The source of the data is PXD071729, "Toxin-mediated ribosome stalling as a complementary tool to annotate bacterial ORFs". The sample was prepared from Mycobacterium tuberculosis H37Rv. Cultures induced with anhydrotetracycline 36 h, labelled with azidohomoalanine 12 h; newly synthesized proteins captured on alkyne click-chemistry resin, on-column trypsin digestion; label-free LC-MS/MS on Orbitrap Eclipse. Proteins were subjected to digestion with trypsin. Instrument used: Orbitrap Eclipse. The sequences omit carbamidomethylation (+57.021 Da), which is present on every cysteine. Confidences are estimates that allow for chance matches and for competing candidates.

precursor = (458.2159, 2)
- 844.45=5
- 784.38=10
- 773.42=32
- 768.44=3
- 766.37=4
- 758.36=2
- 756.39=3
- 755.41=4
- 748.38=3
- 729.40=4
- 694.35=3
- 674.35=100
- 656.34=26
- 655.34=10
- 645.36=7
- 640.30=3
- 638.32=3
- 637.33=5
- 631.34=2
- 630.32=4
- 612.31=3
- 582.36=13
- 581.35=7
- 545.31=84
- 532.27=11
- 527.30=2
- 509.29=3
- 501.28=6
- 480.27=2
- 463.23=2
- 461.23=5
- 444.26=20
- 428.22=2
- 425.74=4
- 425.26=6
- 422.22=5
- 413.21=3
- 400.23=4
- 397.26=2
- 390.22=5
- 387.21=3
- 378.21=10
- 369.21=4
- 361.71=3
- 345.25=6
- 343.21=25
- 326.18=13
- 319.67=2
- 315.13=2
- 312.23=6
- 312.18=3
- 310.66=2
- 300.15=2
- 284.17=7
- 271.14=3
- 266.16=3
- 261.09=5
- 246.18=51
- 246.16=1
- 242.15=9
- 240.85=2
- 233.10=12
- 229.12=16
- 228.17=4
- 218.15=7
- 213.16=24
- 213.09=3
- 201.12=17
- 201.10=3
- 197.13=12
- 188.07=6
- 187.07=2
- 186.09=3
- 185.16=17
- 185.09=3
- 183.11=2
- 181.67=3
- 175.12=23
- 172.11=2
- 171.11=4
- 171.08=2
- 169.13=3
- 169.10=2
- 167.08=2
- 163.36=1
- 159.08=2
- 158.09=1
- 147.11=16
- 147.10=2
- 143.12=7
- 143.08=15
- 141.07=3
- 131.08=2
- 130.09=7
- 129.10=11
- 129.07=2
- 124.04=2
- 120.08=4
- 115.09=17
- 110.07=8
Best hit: MEEELHK
Certainty: 0.90
Elemental formula: C38H62N10O14S
Matched intensity: 12%
Cleavages seen: 5 of 6
Protein match: ATP-dependent Clp protease ATP-binding subunit ClpC1 (clpC1, P9WPC9)
Position in protein: 510-516
Neutral mass: 914.417 Da
Ions assigned:
110.07,imm(H)
129.10,y1-H2O
130.09,y1-NH3
147.11,y1
233.10,a2
261.09,b2
266.16,y2-H2O
284.17,y2
397.26,y3
637.33,y5-H2O
638.32,y5-NH3
655.34,y5
766.37,y6-H2O
784.38,y6
Likely co-fragmented peptide: AAQIAGADAK (2+), giving b2 143.08, y2 218.15, b3 271.14, y5 461.23, y6 532.27, y7 645.36, y8 773.42, y9 844.45